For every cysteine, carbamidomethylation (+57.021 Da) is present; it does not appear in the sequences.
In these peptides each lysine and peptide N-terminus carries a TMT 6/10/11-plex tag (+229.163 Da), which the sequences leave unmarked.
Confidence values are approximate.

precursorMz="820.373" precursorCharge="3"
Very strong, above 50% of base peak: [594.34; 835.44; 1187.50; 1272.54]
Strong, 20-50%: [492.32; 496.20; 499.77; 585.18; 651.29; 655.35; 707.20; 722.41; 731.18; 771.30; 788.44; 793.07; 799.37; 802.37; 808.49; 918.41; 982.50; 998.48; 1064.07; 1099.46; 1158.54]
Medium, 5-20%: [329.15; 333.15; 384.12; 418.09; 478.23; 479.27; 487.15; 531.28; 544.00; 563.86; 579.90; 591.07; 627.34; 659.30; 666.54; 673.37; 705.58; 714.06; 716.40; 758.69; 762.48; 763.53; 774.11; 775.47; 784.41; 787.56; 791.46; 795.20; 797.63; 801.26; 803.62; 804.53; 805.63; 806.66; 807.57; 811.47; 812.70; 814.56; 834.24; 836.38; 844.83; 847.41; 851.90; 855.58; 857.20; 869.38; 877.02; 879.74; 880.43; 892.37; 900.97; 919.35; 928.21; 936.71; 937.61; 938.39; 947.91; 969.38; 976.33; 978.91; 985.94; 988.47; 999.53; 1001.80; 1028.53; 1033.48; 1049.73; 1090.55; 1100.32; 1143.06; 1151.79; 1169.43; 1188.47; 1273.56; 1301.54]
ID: TM[Oxidation]PFLYCNPGDVCYYASR (medium); TMP[Oxidation]FLYCNPGDVCYYASR (very low)
Positional isomers that this scan does not fully resolve.
Protein: Collagen alpha-2(IV) chain (COL4A2, P08572) | Organism: Homo sapiens | Observed mass: 2458.097 Da
Assignments (top candidate): 333.15 -> y3; 478.23 -> b2; 496.20 -> y4; 499.77 -> b6++; 594.34 -> y10++; 651.29 -> y11++; 659.30 -> y5; 714.06 -> b10++; 722.41 -> b4 or y12-H2O++; 731.18 -> y12++; 771.30 -> b11++; 835.44 -> b5; 836.38 -> b5 13C; 869.38 -> y14++; 900.97 -> b13++; 918.41 -> y7; 919.35 -> y7 13C; 982.50 -> b14++ or y16-H2O++; 998.48 -> b6; 999.53 -> b6 13C; 1033.48 -> y8; 1064.07 -> b15++; 1099.46 -> b16++; 1143.06 -> b17++; 1158.54 -> b7; 1187.50 -> y10; 1188.47 -> y10 13C; 1272.54 -> b8; 1273.56 -> b8 13C; 1301.54 -> y11

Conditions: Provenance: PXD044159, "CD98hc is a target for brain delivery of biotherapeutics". organism=Homo sapiens. Proteolytic enzyme: trypsin. Spectra from Orbitrap Fusion, fragmentation method CID. Expect fragment mass errors of up to 0.5 m/z.